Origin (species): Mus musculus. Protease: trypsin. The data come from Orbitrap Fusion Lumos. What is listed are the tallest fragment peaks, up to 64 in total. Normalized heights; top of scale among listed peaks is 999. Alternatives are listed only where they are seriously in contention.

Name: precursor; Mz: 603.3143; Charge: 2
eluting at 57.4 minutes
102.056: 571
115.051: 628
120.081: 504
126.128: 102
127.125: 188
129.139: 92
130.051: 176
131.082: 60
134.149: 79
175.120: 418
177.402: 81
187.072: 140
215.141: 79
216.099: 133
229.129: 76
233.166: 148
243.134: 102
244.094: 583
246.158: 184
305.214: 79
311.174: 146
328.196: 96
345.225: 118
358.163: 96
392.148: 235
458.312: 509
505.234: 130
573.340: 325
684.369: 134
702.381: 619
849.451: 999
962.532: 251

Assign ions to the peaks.
175.120: y1+, 246.158: y2+, 345.225: y3+, 458.312: y4+, 573.340: y5+, 702.381: y6+, 849.451: y7+, 962.532: y8+, 115.051: b2+, 244.094: b3+, 229.129: y2-NH3+, 328.196: y3-NH3+, 684.369: y6-H2O+, 216.099: a3+, 187.072: internal GE, 215.141: internal EL-CO, 243.134: internal EL, 358.163: internal EDI, 392.148: internal FED, 505.234: internal LFED, 102.056: Imm-E, 120.081: Imm-F

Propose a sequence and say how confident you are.
#1 GGELFEDIVAR (99%)